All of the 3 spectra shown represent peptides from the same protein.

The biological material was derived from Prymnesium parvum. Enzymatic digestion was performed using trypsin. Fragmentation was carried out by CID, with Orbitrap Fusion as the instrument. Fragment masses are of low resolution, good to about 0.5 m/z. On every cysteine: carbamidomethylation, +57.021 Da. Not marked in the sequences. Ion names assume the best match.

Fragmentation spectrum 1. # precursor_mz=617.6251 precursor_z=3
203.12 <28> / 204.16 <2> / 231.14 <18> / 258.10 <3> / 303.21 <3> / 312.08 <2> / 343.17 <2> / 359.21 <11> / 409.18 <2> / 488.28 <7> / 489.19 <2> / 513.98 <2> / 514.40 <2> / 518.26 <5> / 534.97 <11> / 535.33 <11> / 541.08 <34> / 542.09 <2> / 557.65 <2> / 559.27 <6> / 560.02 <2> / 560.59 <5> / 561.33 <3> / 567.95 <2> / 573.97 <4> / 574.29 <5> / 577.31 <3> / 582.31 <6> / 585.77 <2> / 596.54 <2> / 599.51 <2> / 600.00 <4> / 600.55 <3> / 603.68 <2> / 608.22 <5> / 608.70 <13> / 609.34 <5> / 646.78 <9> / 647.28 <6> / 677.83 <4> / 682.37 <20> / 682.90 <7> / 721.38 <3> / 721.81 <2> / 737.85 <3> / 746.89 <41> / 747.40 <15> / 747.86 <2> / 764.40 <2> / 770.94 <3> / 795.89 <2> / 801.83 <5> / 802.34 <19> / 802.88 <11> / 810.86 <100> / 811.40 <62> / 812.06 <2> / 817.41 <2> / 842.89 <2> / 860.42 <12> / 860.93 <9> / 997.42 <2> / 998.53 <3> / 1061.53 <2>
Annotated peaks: 810.86: y14(2+), 746.89: y13(2+), 541.08: y14(3+), 203.12: a2, 682.37: y12(2+), 802.34: y14-18(2+) or y14-17(2+), 231.14: b2, 860.42: y15(2+), 359.21: b3, 535.33: y14-18(3+) or y14-17(3+), 646.78: y11(2+) or b12(2+), 488.28: b4, 582.31: y10(2+), 559.27: b5, 303.21: y2, 489.19: b4 13C
Top candidate: MVQEAEQFAAADQERK (almost certain)

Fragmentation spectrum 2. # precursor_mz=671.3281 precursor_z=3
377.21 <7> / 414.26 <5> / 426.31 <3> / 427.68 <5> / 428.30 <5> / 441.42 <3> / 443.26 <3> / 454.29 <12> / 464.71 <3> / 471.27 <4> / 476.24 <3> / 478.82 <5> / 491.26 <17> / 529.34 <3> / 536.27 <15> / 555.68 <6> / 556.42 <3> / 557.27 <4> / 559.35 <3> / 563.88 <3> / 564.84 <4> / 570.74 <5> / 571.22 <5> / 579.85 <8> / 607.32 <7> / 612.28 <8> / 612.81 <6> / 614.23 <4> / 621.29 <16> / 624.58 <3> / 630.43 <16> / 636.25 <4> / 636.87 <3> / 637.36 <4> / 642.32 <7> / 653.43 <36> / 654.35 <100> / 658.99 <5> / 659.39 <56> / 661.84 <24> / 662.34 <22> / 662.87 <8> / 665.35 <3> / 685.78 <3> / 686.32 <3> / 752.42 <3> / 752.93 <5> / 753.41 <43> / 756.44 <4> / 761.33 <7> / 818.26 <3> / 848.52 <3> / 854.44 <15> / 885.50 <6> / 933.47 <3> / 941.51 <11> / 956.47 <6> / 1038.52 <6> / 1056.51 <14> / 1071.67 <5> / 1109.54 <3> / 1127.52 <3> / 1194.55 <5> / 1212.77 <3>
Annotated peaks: 654.35: y5, 753.41: y6, 491.26: y4, 630.43: b12(2+), 621.29: b12-18(2+), 536.27: b10(2+), 854.44: y7, 1056.51: y9, 941.51: y8, 579.85: b11(2+), 642.32: b6, 377.21: y3, 1038.52: y9-18, 956.47: b9, 885.50: b8, 1071.67: b10, 478.82: b9(2+), 428.30: b4, 756.44: b7, 1127.52: y10, 1109.54: y10-18, 933.47: b17(2+), 529.34: b5, 685.78: y12(2+)
Top candidate: AKVETLNEADSTVYNTEK (almost certain)

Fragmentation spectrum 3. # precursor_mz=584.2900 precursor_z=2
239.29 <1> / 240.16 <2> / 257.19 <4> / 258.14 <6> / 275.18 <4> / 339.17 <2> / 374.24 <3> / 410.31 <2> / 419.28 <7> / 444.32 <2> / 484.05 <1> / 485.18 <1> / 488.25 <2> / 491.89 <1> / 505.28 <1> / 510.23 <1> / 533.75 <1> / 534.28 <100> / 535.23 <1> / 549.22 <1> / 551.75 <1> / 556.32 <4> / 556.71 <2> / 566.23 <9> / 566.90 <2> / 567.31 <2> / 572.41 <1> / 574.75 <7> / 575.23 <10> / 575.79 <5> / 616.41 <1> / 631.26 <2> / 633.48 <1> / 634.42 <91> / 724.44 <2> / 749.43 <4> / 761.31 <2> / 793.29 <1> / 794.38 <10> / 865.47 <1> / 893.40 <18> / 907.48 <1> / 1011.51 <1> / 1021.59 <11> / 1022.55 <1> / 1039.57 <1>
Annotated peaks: 534.28: b4, 634.42: y5, 893.40: b7, 1021.59: b8, 794.38: b6, 575.23: p-18(2+), 419.28: b3, 258.14: y2-17, 275.18: y2, 749.43: y6, 257.19: y2-18, 374.24: y3, 1022.55: b8 13C, 535.23: b4 13C
Top candidate: RFDDPYVQK (almost certain)

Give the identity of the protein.
Uncharacterized protein (AB1Y20_008912, A0AB34K312).

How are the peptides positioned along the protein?
RFDDPYVQK (114-122), MVQEAEQFAAADQERK (548-563), AKVETLNEADSTVYNTEK (564-581).

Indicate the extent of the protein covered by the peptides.
Of the 664 residues in the protein, the peptides cover 43, or 6%.